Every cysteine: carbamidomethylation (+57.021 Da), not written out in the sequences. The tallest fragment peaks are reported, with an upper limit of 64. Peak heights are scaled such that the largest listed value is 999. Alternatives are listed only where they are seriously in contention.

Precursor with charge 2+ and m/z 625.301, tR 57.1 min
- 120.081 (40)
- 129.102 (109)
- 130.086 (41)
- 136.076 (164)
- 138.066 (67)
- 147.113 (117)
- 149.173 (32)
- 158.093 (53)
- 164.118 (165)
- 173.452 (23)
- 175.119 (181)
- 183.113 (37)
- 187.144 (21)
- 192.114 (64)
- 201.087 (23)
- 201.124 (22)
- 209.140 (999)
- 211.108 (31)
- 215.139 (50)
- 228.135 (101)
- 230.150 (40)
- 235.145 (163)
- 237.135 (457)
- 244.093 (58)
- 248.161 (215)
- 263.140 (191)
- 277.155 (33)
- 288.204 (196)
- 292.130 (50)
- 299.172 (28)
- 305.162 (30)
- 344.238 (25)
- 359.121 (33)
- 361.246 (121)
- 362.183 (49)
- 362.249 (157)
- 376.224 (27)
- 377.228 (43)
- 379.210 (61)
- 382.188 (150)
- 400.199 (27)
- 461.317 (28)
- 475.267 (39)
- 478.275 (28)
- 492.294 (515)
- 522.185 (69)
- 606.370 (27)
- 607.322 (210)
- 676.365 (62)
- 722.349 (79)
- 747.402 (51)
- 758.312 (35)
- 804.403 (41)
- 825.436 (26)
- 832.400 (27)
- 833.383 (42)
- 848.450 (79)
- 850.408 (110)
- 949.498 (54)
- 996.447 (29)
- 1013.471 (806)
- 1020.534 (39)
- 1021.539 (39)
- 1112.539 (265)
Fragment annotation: 175.119 = y1 +R, 379.210 = y3 +GF, 492.294 = y4 +I, 607.322 = y5 +D, 722.349 = y6 +D, 850.408 = y7 +Q, 1013.471 = y8 +Y, 1112.539 = y9 +V, 237.135 = b2 +HV, 400.199 = b3 +Y, 758.312 = b6 +QDD, 158.093 = y1-NH3, 305.162 = y2-NH3, 362.183 = y3-NH3, 475.267 = y4-NH3, 832.400 = y7-H2O, 833.383 = y7-NH3, 996.447 = y8-NH3, 382.188 = b3-H2O, 209.140 = a2, 235.145 = internal VY-CO, 244.093 = internal QD, 263.140 = internal VY, 292.130 = internal YQ, 359.121 = internal QDD, 522.185 = internal YQDD, 120.081 = F immonium, 136.076 = Y immonium
Proposed peptide: HVYQDDIGFR (almost certain, 99%)
Modified residues: none
Theoretical neutral mass: 1248.5887 Da
Backbone bonds with an ion: 8 of 9
Species: Fusobacterium nucleatum
Neutral mass: 1248.587 Da
Residues the ladder does not order: G8-F9

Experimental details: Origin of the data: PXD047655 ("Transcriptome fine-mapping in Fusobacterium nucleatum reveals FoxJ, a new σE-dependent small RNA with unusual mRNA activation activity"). The specimen is from Fusobacterium nucleatum subsp. nucleatum ATCC 23726. The sample: strain: ATCC 23726; material: cells; genome: NZ_CP028109.1. Digestion enzyme: trypsin. These are HCD spectra acquired on Orbitrap Fusion.